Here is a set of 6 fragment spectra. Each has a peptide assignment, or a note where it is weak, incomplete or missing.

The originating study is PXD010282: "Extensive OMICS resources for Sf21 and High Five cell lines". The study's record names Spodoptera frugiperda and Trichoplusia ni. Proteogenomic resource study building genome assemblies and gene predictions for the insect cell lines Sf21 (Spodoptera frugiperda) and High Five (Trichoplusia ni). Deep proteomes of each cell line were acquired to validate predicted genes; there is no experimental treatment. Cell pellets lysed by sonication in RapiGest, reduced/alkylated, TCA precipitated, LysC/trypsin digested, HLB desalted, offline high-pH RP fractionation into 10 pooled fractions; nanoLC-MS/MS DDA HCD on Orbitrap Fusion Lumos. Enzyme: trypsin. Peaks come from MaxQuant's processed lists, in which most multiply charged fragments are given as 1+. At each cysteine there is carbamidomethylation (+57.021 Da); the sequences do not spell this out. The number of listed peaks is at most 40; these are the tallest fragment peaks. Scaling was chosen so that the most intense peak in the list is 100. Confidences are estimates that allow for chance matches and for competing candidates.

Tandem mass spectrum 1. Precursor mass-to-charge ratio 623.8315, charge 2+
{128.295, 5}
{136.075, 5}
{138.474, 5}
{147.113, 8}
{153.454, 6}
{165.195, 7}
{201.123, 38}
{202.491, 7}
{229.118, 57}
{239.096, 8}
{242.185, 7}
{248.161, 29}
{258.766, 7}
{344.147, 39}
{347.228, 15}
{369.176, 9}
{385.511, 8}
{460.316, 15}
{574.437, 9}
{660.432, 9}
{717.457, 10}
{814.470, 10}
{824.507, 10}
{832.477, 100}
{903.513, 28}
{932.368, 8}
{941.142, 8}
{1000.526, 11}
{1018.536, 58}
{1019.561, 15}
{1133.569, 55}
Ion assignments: y1 (147.113) | a2 (201.123) | b2 (229.118) | y2 (248.161) | b3 (344.147) | y3 (347.228) | y4 (460.316) | y6 (660.432) | y7 (717.457) | y8-H2O (814.470) | y8 (832.477) | y9 (903.513) | y10-H2O (1000.526) | y10 (1018.536) | y11 (1133.569)
Assignment: LDDAN[Deamidated]GTVLVTK
Certainty: 0.98
Alternative assignments: -
Precursor error: +2.6 ppm
Bonds covered: 10 of 11

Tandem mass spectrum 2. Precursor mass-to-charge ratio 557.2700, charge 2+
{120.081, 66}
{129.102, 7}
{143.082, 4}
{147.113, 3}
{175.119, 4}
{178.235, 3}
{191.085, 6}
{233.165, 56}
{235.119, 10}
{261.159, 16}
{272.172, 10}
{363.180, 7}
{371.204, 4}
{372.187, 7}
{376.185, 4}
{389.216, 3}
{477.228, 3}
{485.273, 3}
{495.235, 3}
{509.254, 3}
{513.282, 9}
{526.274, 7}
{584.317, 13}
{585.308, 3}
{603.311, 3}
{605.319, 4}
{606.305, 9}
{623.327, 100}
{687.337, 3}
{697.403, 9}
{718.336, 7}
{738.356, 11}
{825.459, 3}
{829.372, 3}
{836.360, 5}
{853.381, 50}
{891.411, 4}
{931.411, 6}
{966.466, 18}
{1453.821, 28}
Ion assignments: imm(F) (120.081) | y1-H2O (129.102) | y1 (147.113) | a2 (233.165) | int(PH) (235.119) | b2 (261.159) | int(PHQ) (363.180) | y3-H2O (371.204) | y3-NH3 (372.187) | b3 (376.185) | y3 (389.216) | y4-NH3 (509.254) | y4 (526.274) | y5-NH3 (606.305) | y5 (623.327) | y6 (738.356) | b7-NH3 (836.360) | b7 (853.381) | y8 (966.466)
Assignment: FLDDPHQNK
Certainty: 0.99
Alternative assignments: -
Precursor error: +0.3 ppm
Bonds covered: 8 of 8

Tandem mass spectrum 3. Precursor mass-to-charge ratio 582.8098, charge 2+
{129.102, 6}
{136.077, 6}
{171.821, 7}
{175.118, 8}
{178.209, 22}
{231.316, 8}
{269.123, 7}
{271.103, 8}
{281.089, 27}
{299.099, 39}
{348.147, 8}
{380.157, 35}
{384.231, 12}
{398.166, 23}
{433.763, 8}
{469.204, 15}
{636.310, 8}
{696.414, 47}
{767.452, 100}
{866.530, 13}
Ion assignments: y1 (175.118) | a3 (271.103) | b3-H2O (281.089) | b3 (299.099) | b4-H2O (380.157) | y7++ (384.231) | b4 (398.166) | y8++ (433.763) | b5 (469.204) | y6 (696.414) | y7 (767.452)
Assignment: N[Ammonia-loss]NSVALGHLTR
Certainty: 0.20
Alternative assignments: NN[Ammonia-loss]SVALGHLTR - 0.20
Same sequence; the site is what is uncertain.

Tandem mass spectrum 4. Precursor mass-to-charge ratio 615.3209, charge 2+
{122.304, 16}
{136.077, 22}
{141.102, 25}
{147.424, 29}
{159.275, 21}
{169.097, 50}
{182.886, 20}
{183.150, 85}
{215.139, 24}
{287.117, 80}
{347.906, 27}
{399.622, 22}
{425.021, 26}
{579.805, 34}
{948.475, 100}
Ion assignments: imm(Y) (136.077) | a2 (141.102) | b2 (169.097) | y2 (287.117) | y10++ (579.805) | y8 (948.475)
Assignment: APLNALLSYHM
Certainty: 0.85
Alternative assignments: -
Precursor error: -0.1 ppm
Bonds covered: 4 of 10

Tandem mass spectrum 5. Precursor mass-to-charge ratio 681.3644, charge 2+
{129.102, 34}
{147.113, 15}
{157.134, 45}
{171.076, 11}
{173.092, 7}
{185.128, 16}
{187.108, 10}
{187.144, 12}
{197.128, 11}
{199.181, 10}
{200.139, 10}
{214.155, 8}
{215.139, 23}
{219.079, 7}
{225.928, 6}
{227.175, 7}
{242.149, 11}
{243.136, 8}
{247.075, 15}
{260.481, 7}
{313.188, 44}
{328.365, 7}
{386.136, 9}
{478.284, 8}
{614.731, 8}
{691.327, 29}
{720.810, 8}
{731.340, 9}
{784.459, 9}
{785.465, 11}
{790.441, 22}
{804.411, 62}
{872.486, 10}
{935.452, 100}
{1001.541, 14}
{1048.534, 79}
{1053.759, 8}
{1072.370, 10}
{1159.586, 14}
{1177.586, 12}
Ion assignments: y1-H2O (129.102) | y1 (147.113) | a2 (157.134) | b2 (185.128) | int(SV) (187.108) | int(LQ-CO) (214.155) | int(LQ) (242.149) | b3 (313.188) | y6 (691.327) | y7 (804.411) | y8 (935.452) | y9 (1048.534)
Assignment: ALQIMLNEDSVK via the M+1 peak
Certainty: 0.99
Alternative assignments: -
Bonds covered: 6 of 11

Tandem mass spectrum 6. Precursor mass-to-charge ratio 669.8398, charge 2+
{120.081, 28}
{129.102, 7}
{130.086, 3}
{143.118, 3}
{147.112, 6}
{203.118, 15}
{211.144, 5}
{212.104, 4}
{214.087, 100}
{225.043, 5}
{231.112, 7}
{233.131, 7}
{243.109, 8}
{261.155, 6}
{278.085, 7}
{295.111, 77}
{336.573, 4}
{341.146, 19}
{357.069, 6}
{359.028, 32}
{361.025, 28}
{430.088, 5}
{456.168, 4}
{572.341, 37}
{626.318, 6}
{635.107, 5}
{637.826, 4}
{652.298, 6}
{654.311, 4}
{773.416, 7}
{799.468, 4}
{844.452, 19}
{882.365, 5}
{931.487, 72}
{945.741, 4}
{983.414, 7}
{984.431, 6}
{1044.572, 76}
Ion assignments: imm(F) (120.081) | y1-H2O (129.102) | y1-NH3 (130.086) | y1 (147.112) | int(NP) (212.104) | b2-CH4SO (231.112) | y2 (261.155) | b2 (295.111) | y5 (572.341) | y7 (773.416) | y8 (844.452) | y9 (931.487) | y10 (1044.572)
Assignment: FM[Oxidation]ISASNPTLNK
Certainty: 0.99
Alternative assignments: -
Precursor error: +0.1 ppm
Bonds covered: 7 of 11